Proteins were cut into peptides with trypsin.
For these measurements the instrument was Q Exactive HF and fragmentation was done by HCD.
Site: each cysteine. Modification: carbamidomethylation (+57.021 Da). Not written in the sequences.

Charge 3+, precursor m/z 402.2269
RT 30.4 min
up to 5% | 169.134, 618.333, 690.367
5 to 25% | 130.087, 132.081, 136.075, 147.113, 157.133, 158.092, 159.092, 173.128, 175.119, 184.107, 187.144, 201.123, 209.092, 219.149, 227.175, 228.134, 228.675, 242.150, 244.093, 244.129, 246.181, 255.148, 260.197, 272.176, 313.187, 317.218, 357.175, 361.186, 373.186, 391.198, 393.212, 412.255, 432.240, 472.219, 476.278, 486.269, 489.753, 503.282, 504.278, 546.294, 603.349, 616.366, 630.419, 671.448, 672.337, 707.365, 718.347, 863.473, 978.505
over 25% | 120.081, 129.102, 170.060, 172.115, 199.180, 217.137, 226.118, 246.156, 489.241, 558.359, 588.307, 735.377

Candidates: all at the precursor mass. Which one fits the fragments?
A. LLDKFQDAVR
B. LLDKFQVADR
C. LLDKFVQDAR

Select C (LLDKFVQDAR).

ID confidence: 99%
Fragment annotation: y1 (175.119) | y2 (246.156) | y3 (361.186) | y4 (489.241) | y5 (588.307) | y6 (735.377) | y7 (863.473) | y7^2 (432.240) | y8 (978.505) | y8^2 (489.753) | y9^2 (546.294) | b2 (227.175) | y1-17 (158.092) | y4-17 (472.219) | y6-17 (718.347) | a2 (199.180) | internal DKF (391.198) | internal LDKF (504.278) | imm F (120.081)